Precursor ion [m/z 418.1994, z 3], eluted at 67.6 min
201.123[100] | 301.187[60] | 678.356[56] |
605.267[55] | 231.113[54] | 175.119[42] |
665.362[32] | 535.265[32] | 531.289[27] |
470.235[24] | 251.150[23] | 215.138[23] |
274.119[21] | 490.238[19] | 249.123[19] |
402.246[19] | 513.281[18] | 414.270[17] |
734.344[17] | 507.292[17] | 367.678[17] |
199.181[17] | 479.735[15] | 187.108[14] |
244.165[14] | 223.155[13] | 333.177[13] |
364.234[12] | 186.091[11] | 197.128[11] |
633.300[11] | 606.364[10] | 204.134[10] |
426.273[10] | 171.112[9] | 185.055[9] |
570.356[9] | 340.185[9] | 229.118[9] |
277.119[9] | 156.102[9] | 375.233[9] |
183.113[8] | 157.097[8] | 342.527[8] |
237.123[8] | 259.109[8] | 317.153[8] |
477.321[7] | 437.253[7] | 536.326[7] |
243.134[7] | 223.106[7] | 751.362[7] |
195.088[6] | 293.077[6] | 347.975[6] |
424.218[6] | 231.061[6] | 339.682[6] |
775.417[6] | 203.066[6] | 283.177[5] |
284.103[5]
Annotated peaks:
249.12 → a2
259.11 → b2-H2O
277.12 → b2
317.15 → y5++
333.18 → y3
367.68 → y6++
424.22 → y7++
470.24 → y4
479.74 → y8-H2O++
633.30 → y5
734.34 → y6
ID: EFELTYHGEK - 90%
Modifications: none; Precursor mass error: -0.6 ppm; Explained intensity: 14%; Bonds covered: 6 of 9; Source protein: Pyruvate carboxylase c-terminal domain (pycA, O67484); Organism: Aquifex aeolicus; Neutral mass: 1251.576 Da

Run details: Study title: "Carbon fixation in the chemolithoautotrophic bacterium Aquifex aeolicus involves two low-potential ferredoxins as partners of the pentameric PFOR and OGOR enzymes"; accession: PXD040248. The sample derives from Aquifex aeolicus. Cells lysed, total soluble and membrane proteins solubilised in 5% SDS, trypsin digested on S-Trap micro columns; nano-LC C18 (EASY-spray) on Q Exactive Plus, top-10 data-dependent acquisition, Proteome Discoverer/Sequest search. Sample conditions: strain: VF5; material: cells; medium: SME mineral medium with thiosulfate under H2/CO2; time: late exponential phase; extract: total protein extract (5% SDS), S-Trap digestion. Digestion enzyme: trypsin. How were the ions fragmented? By HCD.